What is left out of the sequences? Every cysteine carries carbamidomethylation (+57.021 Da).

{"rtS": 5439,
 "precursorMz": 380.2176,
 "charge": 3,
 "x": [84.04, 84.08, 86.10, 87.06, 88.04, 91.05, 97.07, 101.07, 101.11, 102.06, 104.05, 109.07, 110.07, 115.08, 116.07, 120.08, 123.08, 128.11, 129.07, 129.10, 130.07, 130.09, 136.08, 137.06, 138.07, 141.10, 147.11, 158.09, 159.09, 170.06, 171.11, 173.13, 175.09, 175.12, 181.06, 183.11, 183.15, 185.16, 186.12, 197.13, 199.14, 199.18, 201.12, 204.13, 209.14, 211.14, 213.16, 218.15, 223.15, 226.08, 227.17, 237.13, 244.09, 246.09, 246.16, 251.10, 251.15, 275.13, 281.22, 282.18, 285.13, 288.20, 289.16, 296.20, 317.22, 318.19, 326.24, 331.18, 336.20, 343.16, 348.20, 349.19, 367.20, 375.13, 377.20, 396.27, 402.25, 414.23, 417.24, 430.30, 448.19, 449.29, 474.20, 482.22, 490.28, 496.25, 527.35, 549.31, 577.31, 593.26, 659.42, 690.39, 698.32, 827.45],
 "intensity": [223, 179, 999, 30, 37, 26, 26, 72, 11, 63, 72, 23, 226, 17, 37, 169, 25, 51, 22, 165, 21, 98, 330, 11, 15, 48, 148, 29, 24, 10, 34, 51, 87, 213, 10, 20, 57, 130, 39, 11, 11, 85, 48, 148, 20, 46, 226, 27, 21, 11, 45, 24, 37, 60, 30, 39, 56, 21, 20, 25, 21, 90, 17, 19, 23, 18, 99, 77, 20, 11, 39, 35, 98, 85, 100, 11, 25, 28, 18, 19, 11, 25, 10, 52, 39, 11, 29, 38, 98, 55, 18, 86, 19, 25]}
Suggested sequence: TPLHLSIMAR
How sure: confident
Mods: none | Monoisotopic mass: 1137.6328 Da | Mass error: -1.6 ppm | Intensity explained: 33% | Cleavages seen: 7 of 9 | Protein: Rabankyrin-5 (Ankfy1, Q810B6) | Residues: 369-378 | Taxon: Mus musculus | Order not shown by the fragments: T1-L3
Ion assignments: imm. L/I at 86.10; imm. M at 104.05; imm. H at 110.07; y1-NH3 at 158.09; a2 at 171.11; y1 at 175.12; y2 at 246.16; y5^2 at 289.16; int. PLH at 348.20; y3 at 377.20; y7^2 at 414.23; y4 at 490.28; y5 at 577.31; y6 at 690.39; y7 at 827.45

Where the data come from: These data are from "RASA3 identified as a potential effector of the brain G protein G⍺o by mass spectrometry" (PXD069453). The sample originates from Mus musculus. The sample: material: whole brain lysate immunoprecipitate; treatment: anti-Gαo IP, GTPγS; dose: 100 µM nucleotide; extract: gel plug in-gel tryptic digest. Enzyme used for proteolysis: trypsin. Tandem mass spectra were obtained on Q Exactive Plus.